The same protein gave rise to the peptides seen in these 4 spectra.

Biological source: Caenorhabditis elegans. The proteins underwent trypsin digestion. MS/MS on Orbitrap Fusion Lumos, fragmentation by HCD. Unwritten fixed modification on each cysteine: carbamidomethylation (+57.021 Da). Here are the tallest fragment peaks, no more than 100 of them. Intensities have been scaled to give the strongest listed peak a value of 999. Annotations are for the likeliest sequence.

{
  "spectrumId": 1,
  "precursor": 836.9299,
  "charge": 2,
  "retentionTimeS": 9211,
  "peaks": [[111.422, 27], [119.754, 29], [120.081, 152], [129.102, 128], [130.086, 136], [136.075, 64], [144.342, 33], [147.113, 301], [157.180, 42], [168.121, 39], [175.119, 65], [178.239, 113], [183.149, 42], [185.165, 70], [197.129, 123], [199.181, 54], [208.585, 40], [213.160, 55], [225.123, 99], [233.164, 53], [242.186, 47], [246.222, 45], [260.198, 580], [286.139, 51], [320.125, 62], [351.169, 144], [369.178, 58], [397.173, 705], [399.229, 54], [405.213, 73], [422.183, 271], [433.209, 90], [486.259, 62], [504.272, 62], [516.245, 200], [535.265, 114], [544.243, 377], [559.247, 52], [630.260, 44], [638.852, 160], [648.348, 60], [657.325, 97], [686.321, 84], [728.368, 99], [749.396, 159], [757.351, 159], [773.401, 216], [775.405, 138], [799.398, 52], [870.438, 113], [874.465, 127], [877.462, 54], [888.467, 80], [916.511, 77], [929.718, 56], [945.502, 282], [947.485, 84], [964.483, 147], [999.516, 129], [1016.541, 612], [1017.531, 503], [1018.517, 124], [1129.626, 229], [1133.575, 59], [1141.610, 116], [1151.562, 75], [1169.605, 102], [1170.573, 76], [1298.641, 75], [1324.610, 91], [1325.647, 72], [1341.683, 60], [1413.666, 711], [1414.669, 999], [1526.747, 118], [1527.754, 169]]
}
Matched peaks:
1414.669,b13 13C
1413.666,b13
397.173,b4
1016.541,y9
260.198,y2
544.243,b5
147.113,y1
945.502,y8
1129.626,y10
516.245,a5
1527.754,b14 13C
638.852,y11 2+
120.081,imm F
775.405,y6
130.086,y1-NH3
999.516,y9-NH3
129.102,y1-H2O
874.465,y7
197.129,a2
1526.747,b14
1141.610,a11
1169.605,b11
728.368,b7
225.123,b2
657.325,b6
433.209,internal IGDF
1298.641,b12
486.259,y4-H2O
320.125,internal GDF
504.272,y4
369.178,a4
799.398,b8
286.139,internal IGD
242.186,y2-H2O
Shortlist:
1. [Gln->pyro-Glu]-QIGDFLAAVRDEDLK (0.99)

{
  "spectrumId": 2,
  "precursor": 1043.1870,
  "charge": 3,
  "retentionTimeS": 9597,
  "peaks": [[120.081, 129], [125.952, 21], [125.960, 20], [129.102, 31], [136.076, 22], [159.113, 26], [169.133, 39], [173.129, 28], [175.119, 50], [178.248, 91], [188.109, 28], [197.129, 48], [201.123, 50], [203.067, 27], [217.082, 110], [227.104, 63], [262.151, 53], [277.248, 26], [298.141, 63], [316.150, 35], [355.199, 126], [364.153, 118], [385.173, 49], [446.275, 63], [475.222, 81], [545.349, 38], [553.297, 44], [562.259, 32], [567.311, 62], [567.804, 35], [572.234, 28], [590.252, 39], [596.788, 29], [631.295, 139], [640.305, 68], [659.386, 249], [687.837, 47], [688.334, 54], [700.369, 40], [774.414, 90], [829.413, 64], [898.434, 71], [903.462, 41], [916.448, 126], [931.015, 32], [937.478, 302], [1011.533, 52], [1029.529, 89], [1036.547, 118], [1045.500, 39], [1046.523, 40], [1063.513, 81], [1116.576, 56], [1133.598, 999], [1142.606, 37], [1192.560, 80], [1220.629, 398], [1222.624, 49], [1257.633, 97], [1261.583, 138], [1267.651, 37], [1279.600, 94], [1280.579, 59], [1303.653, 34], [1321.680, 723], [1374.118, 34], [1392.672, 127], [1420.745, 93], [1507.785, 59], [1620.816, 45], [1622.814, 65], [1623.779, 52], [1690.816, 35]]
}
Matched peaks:
1133.598,y10
1321.680,y12
1220.629,y11
937.478,y8
659.386,y6
631.295,b11-H2O 2+
1261.583,b11-H2O
120.081,imm F
1392.672,b12
355.199,internal PEK
916.448,b8
364.153,b3
1036.547,y9
217.082,b2
1279.600,b11
1420.745,y13
774.414,y7
475.222,internal PTFE
1063.513,b9
1192.560,b10
898.434,b8-H2O
640.305,b11 2+
1622.814,y15
446.275,y4
298.141,internal LDS-H2O
227.104,internal PE
567.311,y10 2+
1507.785,y14
1116.576,y10-NH3
688.334,b12-NH3 2+
262.151,y2
175.119,y1
201.123,internal SL
197.129,internal PV
687.837,b12-H2O 2+
1620.816,b14
553.297,internal PEKPT
700.369,internal PEKPTF
1046.523,b19 2+
1045.500,b9-H2O
169.133,internal PV-CO
590.252,b5
545.349,y5
1690.816,b15-NH3
316.150,internal LDS
1303.653,y12-H2O
596.788,b10 2+
173.129,internal SL-CO
572.234,b5-H2O
203.067,internal DS
136.076,imm Y
Shortlist:
1. TDFPEKPTFESLLDSVTSPVYDNVALSR (0.99)

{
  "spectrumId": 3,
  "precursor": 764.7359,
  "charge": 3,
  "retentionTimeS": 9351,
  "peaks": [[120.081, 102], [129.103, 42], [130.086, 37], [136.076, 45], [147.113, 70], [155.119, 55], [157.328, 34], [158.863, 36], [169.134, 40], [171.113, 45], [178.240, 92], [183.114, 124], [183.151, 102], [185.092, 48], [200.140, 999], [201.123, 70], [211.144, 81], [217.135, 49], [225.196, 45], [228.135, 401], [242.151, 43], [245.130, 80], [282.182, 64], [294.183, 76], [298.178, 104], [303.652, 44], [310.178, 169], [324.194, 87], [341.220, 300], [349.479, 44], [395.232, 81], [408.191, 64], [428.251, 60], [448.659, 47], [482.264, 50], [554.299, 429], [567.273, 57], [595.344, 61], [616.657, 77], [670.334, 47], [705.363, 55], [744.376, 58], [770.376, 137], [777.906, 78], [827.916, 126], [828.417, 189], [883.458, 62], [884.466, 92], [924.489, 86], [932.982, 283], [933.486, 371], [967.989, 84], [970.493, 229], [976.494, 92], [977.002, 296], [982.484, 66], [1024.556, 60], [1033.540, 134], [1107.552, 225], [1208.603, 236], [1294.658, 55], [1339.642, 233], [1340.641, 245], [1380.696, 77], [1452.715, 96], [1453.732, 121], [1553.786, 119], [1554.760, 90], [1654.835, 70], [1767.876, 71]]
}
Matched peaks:
200.140,a2
554.299,y4
228.135,b2
933.486,y16 2+ 13C
341.220,b3
932.982,y16 2+
1340.641,y11 13C
1208.603,y10
1339.642,y11
970.493,y8
1107.552,y9
828.417,y14 2+ 13C
310.178,y2
770.376,y6
827.916,y14 2+
183.114,internal LS-H2O
1553.786,y13
298.178,internal LSP
183.151,internal PL-CO
120.081,imm F
1452.715,y12
884.466,y15 2+
976.494,y17 2+
324.194,b3-NH3
967.989,y17-NH3 2+
211.144,internal PL
245.130,internal PF
147.113,y1
201.123,internal LS
1654.835,y14
408.191,internal PFY
883.458,y7
428.251,b4
217.135,internal PF-CO
185.092,internal SP
670.334,y11 2+
136.076,imm Y
129.103,y1-H2O
130.086,y1-NH3
Shortlist:
1. NLLSPLTTIMTHSISEPFYK (0.99)

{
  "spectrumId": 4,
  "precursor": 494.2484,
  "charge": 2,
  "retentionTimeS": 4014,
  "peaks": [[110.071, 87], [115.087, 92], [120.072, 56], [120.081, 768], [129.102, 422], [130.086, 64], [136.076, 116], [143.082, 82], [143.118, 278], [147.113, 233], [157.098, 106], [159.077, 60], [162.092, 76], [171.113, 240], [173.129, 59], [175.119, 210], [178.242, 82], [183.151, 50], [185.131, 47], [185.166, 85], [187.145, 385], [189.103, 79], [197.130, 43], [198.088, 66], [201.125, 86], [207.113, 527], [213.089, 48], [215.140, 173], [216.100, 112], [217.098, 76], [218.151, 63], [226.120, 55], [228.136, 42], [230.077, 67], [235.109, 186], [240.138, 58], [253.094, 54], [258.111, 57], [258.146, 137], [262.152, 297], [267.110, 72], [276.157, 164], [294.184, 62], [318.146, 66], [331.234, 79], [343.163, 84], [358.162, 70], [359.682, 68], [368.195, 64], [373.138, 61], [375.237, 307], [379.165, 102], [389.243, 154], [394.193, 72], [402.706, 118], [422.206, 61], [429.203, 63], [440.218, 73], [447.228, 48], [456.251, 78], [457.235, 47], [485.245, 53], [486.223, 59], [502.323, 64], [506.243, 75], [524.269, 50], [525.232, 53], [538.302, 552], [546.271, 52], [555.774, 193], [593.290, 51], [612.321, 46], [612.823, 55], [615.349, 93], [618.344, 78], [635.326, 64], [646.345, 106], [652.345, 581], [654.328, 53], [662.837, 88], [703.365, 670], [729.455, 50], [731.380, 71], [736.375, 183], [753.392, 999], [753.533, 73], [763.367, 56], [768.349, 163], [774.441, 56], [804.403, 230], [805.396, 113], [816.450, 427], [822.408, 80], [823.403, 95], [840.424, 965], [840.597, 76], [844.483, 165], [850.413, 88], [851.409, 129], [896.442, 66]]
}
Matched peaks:
753.392,y6
840.424,y7
120.081,imm F
652.345,y5
538.302,y4
207.113,a2
375.237,y3
262.152,y2
175.119,y1
235.109,b2
136.076,imm Y
216.100,internal TN
379.165,internal TNY
823.403,y7-NH3
201.125,internal LS
822.408,y7-H2O
217.098,b2-H2O
198.088,internal TN-H2O
318.146,b3-H2O
368.195,y6-H2O 2+
173.129,internal LS-CO
485.245,parent-H2O 2+
Shortlist:
1. FSTNYLSR (0.99)
Further peaks fit a co-eluting peptide: AVIGADELAK, charge 2, m/z 493.78; its peaks: y1 147.113, b2 171.113, y2 218.151, y3 331.234, y6 646.345, y7 703.365, y8 816.450

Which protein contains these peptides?
Cullin-associated NEDD8-dissociated protein 1 (cand-1, G5ED41).

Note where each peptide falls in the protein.
FSTNYLSR (443-450), NLLSPLTTIMTHSISEPFYK (545-564), TDFPEKPTFESLLDSVTSPVYDNVALSR (792-819), QIGDFLAAVRDEDLK (1047-1061).

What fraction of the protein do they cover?
Covered: 71 of 1274 residues = 6%.